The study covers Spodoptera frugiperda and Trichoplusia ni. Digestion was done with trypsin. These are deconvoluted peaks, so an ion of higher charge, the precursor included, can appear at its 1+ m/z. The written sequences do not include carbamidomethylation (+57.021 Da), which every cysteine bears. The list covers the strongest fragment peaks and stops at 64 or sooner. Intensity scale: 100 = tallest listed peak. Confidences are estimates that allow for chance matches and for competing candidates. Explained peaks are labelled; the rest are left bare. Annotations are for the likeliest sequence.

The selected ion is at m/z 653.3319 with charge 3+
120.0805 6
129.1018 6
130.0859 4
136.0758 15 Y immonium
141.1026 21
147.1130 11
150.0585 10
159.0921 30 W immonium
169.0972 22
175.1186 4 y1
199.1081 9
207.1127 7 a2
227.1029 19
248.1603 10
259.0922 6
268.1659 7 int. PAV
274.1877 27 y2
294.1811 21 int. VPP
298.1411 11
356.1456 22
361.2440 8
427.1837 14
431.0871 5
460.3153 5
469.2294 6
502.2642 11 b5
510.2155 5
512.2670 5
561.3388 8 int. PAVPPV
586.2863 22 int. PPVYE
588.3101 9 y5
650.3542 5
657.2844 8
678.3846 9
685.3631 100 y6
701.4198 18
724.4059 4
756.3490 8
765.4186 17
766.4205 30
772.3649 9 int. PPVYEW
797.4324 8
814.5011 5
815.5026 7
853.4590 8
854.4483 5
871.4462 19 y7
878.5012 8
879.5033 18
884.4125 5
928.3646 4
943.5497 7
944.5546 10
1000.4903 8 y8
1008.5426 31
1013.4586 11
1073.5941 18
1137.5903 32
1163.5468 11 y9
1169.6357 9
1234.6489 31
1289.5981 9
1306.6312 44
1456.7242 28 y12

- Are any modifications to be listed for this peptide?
  No.

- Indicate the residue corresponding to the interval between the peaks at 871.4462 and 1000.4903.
  A difference of 129.0441 is observed; it matches glutamate (E), residue mass 129.0426.

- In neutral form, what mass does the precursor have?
  1956.974 Da. Working: subtract the proton mass 1.00728 from the m/z, then multiply by 3.

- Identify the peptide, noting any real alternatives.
    YAPAVPPVYEWPQADVR, 0.99

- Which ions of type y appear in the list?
  y1, y2, y5, y6, y7, y8, y9 and y12.